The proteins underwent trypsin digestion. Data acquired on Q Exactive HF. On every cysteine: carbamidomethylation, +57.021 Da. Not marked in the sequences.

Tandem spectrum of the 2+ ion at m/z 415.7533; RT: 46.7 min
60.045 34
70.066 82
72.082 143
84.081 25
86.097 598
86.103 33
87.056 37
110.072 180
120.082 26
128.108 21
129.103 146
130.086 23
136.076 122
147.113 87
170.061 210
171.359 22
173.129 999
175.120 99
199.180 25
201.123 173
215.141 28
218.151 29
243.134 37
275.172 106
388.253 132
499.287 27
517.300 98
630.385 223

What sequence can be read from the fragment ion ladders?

Converting the precursor at m/z 415.7533 (2+) to neutral mass gives 829.492 Da.

With water plus a proton (19.018) as the starting point, the y ladder from the C-terminus reads:
y1 147.113: +128.095 = K
y2 218.151: +71.038 = A
y3 275.172: +57.021 = G
y4 388.253: +113.081 = L/I
y5 517.300: +129.047 = E
y6 630.385: +113.085 = L/I
From the final y ion to the full peptide (MH+): 200.11 = a mass that would fit L/I + S, or T + V

Putting the steps together: [200.11]LELGAK. This is not a full sequence. Read L as L or I.

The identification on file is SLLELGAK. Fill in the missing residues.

200.11: SL, 200.116 by calculation
The whole peptide comes to 829.491 Da, against 829.492 measured.

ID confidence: almost certain, 99%
What each peak is:
| m/z | ion |
|---|---|
| 60.05 | a1 |
| 84.08 | imm. K-NH3 |
| 86.10 | imm. L/I |
| 129.10 | y1-H2O |
| 130.09 | y1-NH3 |
| 147.11 | y1 |
| 173.13 | a2 |
| 201.12 | b2 |
| 215.14 | internal LE-CO |
| 218.15 | y2 |
| 243.13 | internal LE |
| 275.17 | y3 |
| 388.25 | y4 |
| 499.29 | y5-H2O |
| 517.30 | y5 |
| 630.39 | y6 |